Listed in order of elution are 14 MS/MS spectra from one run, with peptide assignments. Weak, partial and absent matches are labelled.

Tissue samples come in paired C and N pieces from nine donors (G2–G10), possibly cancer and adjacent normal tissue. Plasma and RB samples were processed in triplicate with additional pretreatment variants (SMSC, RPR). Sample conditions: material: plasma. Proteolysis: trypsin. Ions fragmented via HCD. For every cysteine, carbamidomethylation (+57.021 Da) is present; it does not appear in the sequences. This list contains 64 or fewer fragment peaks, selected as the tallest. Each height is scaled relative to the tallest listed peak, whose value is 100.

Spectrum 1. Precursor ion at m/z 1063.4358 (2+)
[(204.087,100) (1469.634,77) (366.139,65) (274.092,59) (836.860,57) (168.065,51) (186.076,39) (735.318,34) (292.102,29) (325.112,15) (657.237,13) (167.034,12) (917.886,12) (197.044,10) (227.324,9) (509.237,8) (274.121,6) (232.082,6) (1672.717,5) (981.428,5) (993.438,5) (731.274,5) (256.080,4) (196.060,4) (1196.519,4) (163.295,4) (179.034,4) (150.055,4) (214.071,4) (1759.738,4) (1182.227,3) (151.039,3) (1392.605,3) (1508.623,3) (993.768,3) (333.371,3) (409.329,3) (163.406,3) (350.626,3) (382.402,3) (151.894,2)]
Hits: no reliable match
Precursor neutral mass: 2124.857 Da

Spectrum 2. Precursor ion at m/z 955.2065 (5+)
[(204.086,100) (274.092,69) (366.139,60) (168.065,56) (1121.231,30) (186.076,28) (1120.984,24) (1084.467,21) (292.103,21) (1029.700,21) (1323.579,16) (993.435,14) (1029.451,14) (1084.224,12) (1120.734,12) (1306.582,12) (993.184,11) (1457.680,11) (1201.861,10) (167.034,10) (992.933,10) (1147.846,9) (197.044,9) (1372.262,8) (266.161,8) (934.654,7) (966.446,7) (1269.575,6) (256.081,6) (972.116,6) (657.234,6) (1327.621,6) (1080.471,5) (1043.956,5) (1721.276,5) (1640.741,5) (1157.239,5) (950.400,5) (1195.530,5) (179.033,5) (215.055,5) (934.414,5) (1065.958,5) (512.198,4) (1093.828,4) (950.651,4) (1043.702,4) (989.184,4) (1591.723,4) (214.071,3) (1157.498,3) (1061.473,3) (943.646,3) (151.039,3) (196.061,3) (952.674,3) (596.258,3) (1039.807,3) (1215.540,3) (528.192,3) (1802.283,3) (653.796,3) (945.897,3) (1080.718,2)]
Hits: no reliable match
Precursor neutral mass: 4770.996 Da

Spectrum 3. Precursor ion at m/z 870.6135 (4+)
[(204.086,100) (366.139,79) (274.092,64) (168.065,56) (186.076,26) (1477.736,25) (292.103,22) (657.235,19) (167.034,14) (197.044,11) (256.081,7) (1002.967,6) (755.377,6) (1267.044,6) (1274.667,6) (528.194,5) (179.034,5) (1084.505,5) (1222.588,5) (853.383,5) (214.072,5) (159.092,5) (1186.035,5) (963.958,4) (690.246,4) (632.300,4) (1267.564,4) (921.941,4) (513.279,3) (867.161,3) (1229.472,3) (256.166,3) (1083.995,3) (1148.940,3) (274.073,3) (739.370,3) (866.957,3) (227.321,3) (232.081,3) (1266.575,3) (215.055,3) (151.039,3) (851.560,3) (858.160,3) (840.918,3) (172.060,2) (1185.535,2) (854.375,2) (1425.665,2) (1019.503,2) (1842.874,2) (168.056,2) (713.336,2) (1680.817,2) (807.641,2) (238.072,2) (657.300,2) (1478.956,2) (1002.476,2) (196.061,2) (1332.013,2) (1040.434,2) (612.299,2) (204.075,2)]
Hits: no reliable match
Precursor neutral mass: 3478.425 Da

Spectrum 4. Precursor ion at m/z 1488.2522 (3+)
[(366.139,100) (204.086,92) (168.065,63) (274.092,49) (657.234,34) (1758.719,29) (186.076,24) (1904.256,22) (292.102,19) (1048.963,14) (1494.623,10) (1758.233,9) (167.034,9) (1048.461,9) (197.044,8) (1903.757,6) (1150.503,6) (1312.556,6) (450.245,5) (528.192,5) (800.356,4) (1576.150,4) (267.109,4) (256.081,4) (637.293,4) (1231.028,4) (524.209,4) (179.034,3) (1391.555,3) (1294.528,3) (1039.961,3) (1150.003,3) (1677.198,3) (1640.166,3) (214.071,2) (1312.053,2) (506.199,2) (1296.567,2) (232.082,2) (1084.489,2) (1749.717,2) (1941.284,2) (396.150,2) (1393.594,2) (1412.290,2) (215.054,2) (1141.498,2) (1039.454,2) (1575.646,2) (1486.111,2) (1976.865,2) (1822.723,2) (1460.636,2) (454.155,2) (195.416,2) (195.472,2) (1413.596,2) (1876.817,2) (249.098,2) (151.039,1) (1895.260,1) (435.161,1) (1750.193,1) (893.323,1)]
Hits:
- EHEGAIYPDN[+2569.9046]TTDFQR (90%)
Theoretical neutral mass: 4461.7383 Da; Explained intensity: 74%; Precursor neutral mass: 4461.735 Da
Assignments:
ion	m/z
oxonium HexNAc-2H2O	168.07
oxonium HexNAc-H2O	186.08
oxonium HexNAc	204.09
b2-H2O	249.10
b2	267.11
oxonium NeuAc-H2O	274.09
oxonium NeuAc	292.10
oxonium HexHexNAc	366.14
b3	396.15
b4-H2O	435.16
y3	450.25
b5-H2O	506.20
b5	524.21
oxonium Hex2HexNAc	528.19
b6	637.29
oxonium HexHexNAcNeuAc	657.23
b7	800.36
Y1++	1048.46
Y1++ isotope	1048.96
Y2++	1150.00
Y2++ isotope	1150.50
Y3++	1231.03
Y4++	1312.05
Y4++ isotope	1312.56

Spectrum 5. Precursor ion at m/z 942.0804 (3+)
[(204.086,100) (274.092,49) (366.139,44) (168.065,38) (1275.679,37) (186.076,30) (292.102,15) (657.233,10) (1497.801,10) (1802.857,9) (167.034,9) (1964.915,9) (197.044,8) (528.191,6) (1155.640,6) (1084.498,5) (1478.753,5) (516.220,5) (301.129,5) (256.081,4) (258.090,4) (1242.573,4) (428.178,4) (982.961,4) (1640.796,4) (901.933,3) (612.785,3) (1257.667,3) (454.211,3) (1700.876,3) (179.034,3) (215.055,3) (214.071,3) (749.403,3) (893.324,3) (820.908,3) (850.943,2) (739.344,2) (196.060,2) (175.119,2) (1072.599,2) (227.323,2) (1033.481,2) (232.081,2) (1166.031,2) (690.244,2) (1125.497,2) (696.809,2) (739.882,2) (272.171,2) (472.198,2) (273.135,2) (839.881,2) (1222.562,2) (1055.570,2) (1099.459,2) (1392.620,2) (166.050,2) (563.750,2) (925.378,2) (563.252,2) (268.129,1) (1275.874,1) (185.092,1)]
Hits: no reliable match
Precursor neutral mass: 2823.219 Da

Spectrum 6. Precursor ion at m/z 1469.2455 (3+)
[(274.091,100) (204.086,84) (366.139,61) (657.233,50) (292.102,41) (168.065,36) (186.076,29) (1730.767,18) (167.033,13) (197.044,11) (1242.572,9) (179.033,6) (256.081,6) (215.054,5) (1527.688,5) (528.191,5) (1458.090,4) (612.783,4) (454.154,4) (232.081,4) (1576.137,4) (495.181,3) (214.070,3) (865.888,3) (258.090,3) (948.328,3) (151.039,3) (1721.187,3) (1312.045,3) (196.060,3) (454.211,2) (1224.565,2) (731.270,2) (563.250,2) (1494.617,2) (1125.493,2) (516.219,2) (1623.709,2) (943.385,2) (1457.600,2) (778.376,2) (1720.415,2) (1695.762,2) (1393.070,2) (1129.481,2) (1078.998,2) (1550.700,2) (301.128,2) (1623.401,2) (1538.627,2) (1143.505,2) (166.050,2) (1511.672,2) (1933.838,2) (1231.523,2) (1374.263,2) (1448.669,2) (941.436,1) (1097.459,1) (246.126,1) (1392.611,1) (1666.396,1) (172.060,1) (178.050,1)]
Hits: unknown
Precursor neutral mass: 4404.715 Da

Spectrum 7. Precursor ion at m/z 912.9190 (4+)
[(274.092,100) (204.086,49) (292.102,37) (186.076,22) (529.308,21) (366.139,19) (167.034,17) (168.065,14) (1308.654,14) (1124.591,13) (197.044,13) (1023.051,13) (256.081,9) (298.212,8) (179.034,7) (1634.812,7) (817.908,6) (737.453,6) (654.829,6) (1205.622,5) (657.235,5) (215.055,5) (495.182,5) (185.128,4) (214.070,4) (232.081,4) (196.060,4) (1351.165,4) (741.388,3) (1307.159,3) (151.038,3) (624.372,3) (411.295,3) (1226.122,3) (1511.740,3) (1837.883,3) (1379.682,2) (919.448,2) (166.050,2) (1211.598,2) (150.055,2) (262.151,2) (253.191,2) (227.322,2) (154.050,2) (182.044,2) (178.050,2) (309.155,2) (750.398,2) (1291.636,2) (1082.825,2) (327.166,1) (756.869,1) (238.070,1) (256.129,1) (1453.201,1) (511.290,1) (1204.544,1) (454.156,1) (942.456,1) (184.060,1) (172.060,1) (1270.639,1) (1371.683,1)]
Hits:
- LAILPASAPPATSNPDPAVSR, carrying O-linked sugar of composition HexNAc2Hex2NeuAc3 (+1603.551 Da) at an undetermined site (90%)
Precursor neutral mass: 3647.647 Da
Assignments:
ion	m/z
oxonium HexNAc-2H2O	168.07
b2	185.13
oxonium HexNAc-H2O	186.08
oxonium HexNAc	204.09
int. PAS	256.13
y2	262.15
oxonium NeuAc-H2O	274.09
oxonium NeuAc	292.10
b3	298.21
int. PASA	327.17
oxonium HexHexNAc	366.14
b4	411.30
y5	529.31
y13++	654.83
oxonium HexHexNAcNeuAc	657.24
b8	737.45
y7	741.39
y17++	817.91
y9	942.46
Y0++	1023.05
Y1++	1124.59
y12	1211.60
y13-NH3	1291.64
y13	1308.65
y14	1379.68
y17	1634.81

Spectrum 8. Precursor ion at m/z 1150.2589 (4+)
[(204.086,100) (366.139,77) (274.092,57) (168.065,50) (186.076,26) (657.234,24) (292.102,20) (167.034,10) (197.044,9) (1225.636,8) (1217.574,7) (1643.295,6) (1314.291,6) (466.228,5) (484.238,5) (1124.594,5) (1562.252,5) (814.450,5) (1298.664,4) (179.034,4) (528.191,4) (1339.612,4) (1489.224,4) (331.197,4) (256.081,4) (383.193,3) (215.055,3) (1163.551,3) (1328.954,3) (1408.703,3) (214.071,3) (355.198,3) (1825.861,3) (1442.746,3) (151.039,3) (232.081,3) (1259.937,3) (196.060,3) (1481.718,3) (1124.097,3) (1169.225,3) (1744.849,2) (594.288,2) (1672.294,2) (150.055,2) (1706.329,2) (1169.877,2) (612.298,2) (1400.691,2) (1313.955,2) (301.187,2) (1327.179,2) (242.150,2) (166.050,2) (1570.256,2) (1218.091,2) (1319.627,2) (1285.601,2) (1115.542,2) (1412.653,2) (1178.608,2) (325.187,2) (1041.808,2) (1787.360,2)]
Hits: unknown
Precursor neutral mass: 4597.006 Da

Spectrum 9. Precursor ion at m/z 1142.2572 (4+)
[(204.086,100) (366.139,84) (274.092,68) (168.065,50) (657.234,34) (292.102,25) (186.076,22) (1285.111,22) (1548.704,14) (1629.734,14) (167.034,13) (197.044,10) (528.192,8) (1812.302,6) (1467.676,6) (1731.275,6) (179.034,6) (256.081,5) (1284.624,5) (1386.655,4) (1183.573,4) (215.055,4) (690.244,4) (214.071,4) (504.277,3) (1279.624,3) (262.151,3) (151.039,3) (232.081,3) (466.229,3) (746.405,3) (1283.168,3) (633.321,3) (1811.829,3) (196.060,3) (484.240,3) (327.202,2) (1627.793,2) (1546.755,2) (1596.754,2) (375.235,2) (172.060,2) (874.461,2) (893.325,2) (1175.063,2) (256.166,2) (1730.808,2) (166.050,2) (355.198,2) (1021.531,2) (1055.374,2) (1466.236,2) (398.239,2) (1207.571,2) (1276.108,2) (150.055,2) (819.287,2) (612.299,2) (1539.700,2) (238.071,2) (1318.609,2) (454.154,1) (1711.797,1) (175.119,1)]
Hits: none found
Precursor neutral mass: 4565.000 Da

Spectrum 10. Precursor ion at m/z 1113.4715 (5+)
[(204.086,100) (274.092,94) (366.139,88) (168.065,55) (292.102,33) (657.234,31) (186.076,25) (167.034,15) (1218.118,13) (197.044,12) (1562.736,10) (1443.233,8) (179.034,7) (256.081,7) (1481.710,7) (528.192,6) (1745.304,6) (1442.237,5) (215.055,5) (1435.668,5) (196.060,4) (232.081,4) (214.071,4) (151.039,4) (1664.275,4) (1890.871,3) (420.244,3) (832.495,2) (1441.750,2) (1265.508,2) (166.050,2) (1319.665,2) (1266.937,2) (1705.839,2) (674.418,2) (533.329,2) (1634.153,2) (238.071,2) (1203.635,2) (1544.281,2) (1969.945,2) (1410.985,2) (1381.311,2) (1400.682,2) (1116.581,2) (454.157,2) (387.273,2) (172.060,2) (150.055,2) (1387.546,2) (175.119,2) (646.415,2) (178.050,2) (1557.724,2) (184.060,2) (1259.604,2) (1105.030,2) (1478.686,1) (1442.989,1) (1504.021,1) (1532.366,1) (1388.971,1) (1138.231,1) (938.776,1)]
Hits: unknown
Precursor neutral mass: 5562.321 Da

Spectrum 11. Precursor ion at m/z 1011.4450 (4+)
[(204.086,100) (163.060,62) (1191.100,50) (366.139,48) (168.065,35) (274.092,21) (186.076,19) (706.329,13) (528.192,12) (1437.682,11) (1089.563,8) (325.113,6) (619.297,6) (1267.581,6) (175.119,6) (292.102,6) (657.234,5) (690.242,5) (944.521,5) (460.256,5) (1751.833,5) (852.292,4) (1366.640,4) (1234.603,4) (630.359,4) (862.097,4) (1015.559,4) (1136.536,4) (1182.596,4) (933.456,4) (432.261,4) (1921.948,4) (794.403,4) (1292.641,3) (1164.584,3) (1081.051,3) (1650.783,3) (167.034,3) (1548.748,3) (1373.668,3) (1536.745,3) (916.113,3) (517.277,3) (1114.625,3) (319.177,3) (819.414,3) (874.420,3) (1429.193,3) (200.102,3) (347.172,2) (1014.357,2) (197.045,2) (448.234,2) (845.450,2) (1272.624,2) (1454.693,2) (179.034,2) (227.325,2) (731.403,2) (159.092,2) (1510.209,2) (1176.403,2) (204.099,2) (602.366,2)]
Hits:
- AGAFLGLTNVAVMNLSGNCLR carrying about 1865 Da of N-glycan of unsettled composition (90%)
Precursor neutral mass: 4041.751 Da
Assignments:
ion	m/z
oxonium HexNAc-2H2O	168.07
y1	175.12
oxonium HexNAc-H2O	186.08
b3	200.10
oxonium HexNAc	204.09
a4	319.18
b4	347.17
oxonium HexHexNAc	366.14
a5	432.26
y3	448.23
b5	460.26
b6	517.28
oxonium Hex2HexNAc	528.19
a7	602.37
y5	619.30
b7	630.36
y6	706.33
b8	731.40
Y1+++	794.40
y7	819.41
b9	845.45
Y2+++	862.10
Y3+++	916.11
y8	933.46
b10	944.52
b11	1015.56
Y0++	1089.56
b12	1114.63
Y1++	1191.10
y11	1234.60
Y2++	1292.64
Y3++	1373.67
Y4++	1454.69
y14	1548.75

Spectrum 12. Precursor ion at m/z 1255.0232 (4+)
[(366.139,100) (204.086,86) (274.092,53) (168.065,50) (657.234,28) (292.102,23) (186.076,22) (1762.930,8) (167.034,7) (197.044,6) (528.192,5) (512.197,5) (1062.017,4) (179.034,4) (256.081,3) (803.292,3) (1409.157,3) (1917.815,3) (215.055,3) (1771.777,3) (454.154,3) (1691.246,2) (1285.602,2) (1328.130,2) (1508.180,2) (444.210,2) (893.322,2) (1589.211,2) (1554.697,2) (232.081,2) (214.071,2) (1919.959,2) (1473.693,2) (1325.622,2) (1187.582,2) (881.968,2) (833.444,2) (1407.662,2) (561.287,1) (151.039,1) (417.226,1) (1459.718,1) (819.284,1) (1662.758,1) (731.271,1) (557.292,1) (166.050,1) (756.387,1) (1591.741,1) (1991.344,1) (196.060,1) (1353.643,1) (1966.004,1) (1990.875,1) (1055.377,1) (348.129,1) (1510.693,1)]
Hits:
- SVQEIQATFFYFTPNK carrying about 3097 Da of N-glycan of unsettled composition (90%)
Precursor neutral mass: 5016.064 Da
Assignments:
ion	m/z
oxonium HexNAc-2H2O	168.07
oxonium HexNAc-H2O	186.08
oxonium HexNAc	204.09
oxonium NeuAc-H2O	274.09
oxonium NeuAc	292.10
oxonium HexHexNAc	366.14
b4	444.21
oxonium Hex2HexNAc	528.19
b5	557.29
oxonium HexHexNAcNeuAc	657.23
b7	756.39
Y1++	1062.02
Y4++	1325.62
y12-NH3	1459.72
Y0	1919.96

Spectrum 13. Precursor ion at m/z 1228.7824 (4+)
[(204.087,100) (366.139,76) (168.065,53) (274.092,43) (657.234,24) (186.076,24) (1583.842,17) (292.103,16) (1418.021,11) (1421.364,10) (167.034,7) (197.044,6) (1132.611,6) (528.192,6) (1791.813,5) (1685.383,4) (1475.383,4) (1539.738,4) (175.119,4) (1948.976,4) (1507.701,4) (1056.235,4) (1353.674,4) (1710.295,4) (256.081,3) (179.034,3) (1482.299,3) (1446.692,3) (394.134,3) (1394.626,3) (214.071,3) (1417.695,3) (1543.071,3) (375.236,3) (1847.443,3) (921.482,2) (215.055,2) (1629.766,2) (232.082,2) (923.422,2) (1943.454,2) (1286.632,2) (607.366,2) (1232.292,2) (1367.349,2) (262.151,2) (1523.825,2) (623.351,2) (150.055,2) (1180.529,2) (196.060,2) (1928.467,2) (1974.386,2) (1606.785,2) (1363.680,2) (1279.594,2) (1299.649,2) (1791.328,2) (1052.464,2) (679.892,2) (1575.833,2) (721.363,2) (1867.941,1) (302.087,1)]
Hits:
- VENTTVYYLVLDVQESDCSVLSR plus an N-glycan near 2223 Da; its composition is open (90%)
Precursor neutral mass: 4911.100 Da
Assignments:
ion	m/z
oxonium HexNAc-2H2O	168.07
y1	175.12
oxonium HexNAc-H2O	186.08
oxonium HexNAc	204.09
y2	262.15
oxonium HexHexNAc	366.14
y3	375.24
oxonium Hex2HexNAc	528.19
y6	721.36
y8	923.42
y9	1052.46
y10	1180.53
y11	1279.59
y22-H2O++	1286.63
y12	1394.63
Y1++	1446.69
y13	1507.70
y14	1606.79
Y4++	1710.30
Y5++	1791.33

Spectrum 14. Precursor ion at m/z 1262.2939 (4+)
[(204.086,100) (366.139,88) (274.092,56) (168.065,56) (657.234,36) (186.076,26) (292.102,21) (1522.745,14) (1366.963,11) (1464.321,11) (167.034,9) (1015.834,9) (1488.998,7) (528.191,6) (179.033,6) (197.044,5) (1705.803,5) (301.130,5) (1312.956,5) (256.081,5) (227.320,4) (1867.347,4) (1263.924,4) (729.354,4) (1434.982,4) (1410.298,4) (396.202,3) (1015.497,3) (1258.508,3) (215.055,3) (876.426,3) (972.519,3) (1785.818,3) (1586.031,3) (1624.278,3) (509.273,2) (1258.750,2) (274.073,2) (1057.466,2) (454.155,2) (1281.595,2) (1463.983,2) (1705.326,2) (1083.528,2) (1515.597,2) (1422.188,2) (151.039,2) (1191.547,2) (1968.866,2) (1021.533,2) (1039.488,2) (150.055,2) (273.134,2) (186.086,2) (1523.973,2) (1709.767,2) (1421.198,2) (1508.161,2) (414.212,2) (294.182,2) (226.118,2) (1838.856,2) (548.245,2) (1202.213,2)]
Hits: none found
Precursor neutral mass: 5045.146 Da